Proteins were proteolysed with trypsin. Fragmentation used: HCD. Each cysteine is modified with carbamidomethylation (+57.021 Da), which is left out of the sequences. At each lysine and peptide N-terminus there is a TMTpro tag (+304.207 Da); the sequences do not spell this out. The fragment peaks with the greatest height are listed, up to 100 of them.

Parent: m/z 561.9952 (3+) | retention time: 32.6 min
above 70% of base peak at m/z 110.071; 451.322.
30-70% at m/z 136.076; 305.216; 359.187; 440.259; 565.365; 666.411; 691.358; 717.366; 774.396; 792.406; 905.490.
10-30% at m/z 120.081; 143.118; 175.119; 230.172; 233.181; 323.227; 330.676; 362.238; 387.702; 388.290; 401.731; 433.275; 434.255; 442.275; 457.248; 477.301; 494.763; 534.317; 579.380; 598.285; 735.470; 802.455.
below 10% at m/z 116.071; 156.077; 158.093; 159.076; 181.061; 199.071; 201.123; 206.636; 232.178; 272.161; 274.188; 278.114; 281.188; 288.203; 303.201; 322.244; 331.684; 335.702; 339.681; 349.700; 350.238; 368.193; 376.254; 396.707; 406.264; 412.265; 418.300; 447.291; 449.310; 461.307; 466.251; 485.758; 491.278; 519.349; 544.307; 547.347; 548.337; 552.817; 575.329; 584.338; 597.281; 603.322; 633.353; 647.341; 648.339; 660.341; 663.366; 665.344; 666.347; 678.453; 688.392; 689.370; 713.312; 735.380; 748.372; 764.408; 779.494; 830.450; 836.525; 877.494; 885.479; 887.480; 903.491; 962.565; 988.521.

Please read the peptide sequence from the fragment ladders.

Precursor m/z 561.9952 at 3+ works out to 1682.964 Da neutral mass.

We read the y series from the C-terminus, starting from water plus a proton (19.018):
y1 451.322: +432.304 = K(+304.21)
y2 579.380: +128.058 = Q
y3 666.411: +87.031 = S
y4 779.494: +113.083 = L/I
From: last y ion; to: whole peptide (MH+); difference: 904.48 = a gap that this step does not resolve

For the b series, read from the N-terminus and start from a proton (1.007):
b1 434.255: +433.248 = E with the terminal +304.21
b3 691.358: +257.103 = possibly A + W, or C(+57.02) + P, or E + Q
b4 792.406: +101.048 = T
b5 905.490: +113.084 = L/I

So far the sequence reads E[257.103]TLLSQK, with masses in place of the unread parts. Mass does not tell L from I, so L stands for either.

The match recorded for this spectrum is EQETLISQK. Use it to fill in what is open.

QE weighs 257.101, for the gap of 257.103.
Calculated mass 1682.970 Da; observed 1682.964 Da.

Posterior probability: 90%
Matched peaks:
305.216 intact tag
406.264 a1+
434.255 b1+
451.322 y1+
534.317 a2+
544.307 b2-H2O+
579.380 y2+
663.366 a3+
666.411 y3+
691.358 b3+
764.408 a4+
774.396 b4-H2O+
779.494 y4+
792.406 b4+
877.494 a5+
887.480 b5-H2O+
905.490 b5+